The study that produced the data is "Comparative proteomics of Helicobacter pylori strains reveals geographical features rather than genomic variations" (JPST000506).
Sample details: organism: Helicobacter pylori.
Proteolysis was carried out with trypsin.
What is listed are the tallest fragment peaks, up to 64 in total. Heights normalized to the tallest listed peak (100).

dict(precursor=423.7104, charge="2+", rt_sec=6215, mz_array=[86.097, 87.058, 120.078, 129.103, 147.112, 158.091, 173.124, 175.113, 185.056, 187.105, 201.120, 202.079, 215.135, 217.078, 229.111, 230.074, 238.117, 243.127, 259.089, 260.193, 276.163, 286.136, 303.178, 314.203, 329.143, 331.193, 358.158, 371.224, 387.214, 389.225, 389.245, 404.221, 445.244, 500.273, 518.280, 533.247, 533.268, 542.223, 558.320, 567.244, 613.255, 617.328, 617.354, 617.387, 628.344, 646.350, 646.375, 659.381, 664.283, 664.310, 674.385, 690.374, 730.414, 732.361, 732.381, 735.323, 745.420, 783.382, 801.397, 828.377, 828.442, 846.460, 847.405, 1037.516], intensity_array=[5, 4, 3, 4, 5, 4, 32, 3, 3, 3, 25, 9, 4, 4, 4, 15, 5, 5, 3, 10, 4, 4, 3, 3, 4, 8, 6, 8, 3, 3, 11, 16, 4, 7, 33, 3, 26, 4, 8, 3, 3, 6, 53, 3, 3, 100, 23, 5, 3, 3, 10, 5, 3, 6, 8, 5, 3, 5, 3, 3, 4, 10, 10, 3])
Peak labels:
- 147.112: y1
- 260.193: y2
- 389.245: y3
- 518.280: y4
- 617.354: y5
- 732.381: y6
- 230.074: b2
- 329.143: b3
- 129.103: y1-H2O
- 371.224: y3-H2O
- 500.273: y4-H2O
- 202.079: a2
- 358.158: int(VEE)
- 86.097: imm L/I
Proposed sequence: (cam)-GDVEELK
Certainty: probable
Modified residues: carbamidomethylation on the N-terminus
Elemental formula: C35H59N9O15
Calculated mass: 845.4131 Da
Mass error: -8.0 ppm
Explained intensity: 30%
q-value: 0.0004
Precursor neutral mass: 845.406 Da
Order not shown by the fragments: none